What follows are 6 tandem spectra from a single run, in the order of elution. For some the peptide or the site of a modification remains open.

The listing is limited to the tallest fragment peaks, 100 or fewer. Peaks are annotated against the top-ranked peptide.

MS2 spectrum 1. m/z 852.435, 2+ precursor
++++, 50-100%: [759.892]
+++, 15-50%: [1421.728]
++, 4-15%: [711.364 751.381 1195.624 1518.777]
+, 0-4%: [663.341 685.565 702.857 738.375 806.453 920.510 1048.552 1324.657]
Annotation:
806.453	y6
920.510	y7 +N
1048.552	y8 +Q
1195.624	y9 +F
1324.657	y10 +E
1421.728	y11 +P
711.364	y11++
1518.777	y12 +P
759.892	y12++
702.857	y11-NH3++
751.381	y12-NH3++
Plausible peptides:
1. NAPPEFQNTK[Carbamidomethyl]LMTR | 65%
2. another sequence or form | 35%
Observed mass: 1702.855 Da

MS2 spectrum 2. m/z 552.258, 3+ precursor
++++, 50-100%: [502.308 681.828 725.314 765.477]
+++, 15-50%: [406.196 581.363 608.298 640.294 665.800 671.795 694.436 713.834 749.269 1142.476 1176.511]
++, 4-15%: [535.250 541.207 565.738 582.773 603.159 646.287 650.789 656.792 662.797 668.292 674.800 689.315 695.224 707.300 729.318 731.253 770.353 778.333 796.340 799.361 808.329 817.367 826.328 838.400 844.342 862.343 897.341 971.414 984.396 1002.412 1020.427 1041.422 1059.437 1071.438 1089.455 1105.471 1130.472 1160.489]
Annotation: none made
Plausible peptides: not identified
Observed mass: 1653.752 Da

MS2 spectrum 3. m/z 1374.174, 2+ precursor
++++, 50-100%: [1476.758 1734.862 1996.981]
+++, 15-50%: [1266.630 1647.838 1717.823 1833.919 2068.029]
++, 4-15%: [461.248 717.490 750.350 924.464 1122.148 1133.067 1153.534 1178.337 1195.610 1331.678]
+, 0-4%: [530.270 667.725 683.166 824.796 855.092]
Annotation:
924.464	y7
1153.534	y9 +ND
1266.630	y10 +L
1476.758	y12 +PI
1647.838	y14 +GN
1734.862	y15 +S
1833.919	y16 +V
1996.981	y17 +Y
2068.029	y18 +A
461.248	b4
750.350	b7 +SMA
1717.823	y15-NH3
530.270	b5-H2O
Plausible peptides:
1. FLEASMAYVSGNPILNDEEYDKLK at M+1 | 90%
Calculated monoisotopic mass: 2745.3207 Da
Bonds covered: 10 of 23
Observed mass: 2746.333 Da (M+1 peak)

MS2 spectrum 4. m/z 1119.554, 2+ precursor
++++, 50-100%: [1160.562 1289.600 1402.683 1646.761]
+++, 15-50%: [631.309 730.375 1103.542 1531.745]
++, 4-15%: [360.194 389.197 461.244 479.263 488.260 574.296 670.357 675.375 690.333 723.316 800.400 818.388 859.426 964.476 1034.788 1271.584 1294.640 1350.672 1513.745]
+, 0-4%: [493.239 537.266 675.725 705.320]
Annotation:
631.309	y7
730.375	y8 +V
859.426	y9 +E
1103.542	y11 +PF
1160.562	y12 +G
1289.600	y13 +E
1402.683	y14 +I
1531.745	y15 +E
1646.761	y16 +D
1271.584	y13-H2O
1513.745	y15-H2O
360.194	b3-H2O
461.244	b4-H2O
818.388	b7-H2O
Plausible peptides:
1. LTYTLDEIEGPFEVGSD[Dehydrated]GSVK | 25%
2. LTYTLDEIEGPFEVGSDGS[Dehydrated]VK | 5%
3. LTYTLDEIEGPFEVGS[Dehydrated]DGSVK | 5%
4. another sequence or form | 65%
Observed mass: 2237.093 Da

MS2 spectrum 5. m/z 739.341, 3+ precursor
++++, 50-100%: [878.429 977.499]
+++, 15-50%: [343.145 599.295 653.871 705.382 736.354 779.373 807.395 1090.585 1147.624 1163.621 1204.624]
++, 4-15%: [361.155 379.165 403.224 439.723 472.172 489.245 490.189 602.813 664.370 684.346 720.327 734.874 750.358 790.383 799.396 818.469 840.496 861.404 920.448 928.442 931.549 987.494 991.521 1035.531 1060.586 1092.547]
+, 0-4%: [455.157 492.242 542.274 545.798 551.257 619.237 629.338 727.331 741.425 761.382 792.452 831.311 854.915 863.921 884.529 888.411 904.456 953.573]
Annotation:
542.274	y4
599.295	y5 +G
736.354	y6 +H
807.395	y7 +A
878.429	y8 +A
439.723	y8++
977.499	y9 +V
489.245	y9++
1090.585	y10 +I
545.798	y10++
1204.624	y11 +N
602.813	y11++
684.346	y12++ +Y
734.874	y13++ +T
799.396	y14++ +E
863.921	y15++ +E
928.442	y16++ +E
361.155	b3 +[Formyl]-FGQ
490.189	b4 +E
619.237	b5 +E
861.404	y8-NH3
790.383	y14-H2O++
854.915	y15-H2O++
343.145	b3-H2O
831.311	b7-H2O
379.165	internal TYN
Plausible peptides:
1. [Formyl]-FGQEEETYNIVAAHGYFGR | 80%
2. another sequence or form | 20%
Observed mass: 2215.001 Da

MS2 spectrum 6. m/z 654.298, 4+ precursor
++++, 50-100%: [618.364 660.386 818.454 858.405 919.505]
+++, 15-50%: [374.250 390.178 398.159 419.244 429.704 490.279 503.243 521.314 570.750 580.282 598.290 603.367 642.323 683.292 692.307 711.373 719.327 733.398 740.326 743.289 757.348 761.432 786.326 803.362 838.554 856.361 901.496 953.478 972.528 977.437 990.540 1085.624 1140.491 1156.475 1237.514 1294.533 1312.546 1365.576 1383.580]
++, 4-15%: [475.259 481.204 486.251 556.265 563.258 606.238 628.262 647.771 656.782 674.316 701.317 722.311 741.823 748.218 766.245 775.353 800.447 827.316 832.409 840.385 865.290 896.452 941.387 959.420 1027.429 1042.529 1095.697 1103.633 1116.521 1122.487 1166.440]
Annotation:
521.314	y5
618.364	y6 +P
733.398	y7 +D
896.452	y8 +Y
953.478	y9 +G
1116.521	y10 +Y
628.262	y11++ +D[Cation:Al]
1312.546	y12 +G
656.782	y12++
1383.580	y13 +A
692.307	y13++
741.823	y14++ +V
556.265	b5
719.327	b6 +Y
832.409	b7 +L
1237.514	y11-H2O
1294.533	y12-H2O
647.771	y12-H2O++
1365.576	y13-H2O
683.292	y13-H2O++
701.317	b6-H2O
674.316	internal PEYLNG
Plausible peptides:
1. SEIPEYLNGEVAGDYGYDPFGLGK and an aluminium ion in place of three protons (+23.958 Da), position not fixed by the fragments | 90%
Observed mass: 2613.163 Da

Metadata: The analysed material came from Arabidopsis thaliana. Sample details: strain: Col-0; time: 2.5 weeks growth; medium: soil, 16 hour photoperiod. The protease used was trypsin. Spectra were acquired on Q Exactive.